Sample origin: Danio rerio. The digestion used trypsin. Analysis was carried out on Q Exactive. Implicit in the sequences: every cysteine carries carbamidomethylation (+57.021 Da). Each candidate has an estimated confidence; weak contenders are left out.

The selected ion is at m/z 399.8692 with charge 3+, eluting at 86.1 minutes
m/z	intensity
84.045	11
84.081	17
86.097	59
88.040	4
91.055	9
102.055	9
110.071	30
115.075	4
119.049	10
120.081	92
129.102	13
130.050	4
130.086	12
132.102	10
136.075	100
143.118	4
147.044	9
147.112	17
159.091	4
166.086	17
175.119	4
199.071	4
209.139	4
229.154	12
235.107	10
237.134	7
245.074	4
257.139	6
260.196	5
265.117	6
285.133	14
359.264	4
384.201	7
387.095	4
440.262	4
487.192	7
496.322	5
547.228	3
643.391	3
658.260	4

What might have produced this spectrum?
YEDFFHVIK
ID confidence: 99%

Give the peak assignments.
147.112: y1
260.196: y2
359.264: y3
496.322: y4
643.391: y5
129.102: y1-H2O
130.086: y1-NH3
265.117: a2
209.139: internal-HV-CO
237.134: internal-HV
245.074: internal-ED
257.139: internal-FH-CO
285.133: internal-FH
384.201: internal-FHV
547.228: internal-DFFH
84.045: Imm-E-H2O
84.081: Imm-K-NH3
86.097: Imm-L/I
88.040: Imm-D
102.055: Imm-E
110.071: Imm-H
120.081: Imm-F
136.075: Imm-Y

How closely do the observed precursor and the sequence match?
The calculated m/z comes out at 399.8695, for an error of -0.7 ppm.

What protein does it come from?
Ferroptosis suppressor protein 1 (aifm2, E7FFC4), residues 131 to 139.

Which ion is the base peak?
m/z 136.075 is assigned as Imm-Y, that is, the immonium ion of tyrosine.

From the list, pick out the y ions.
y1, y2, y3, y4 and y5.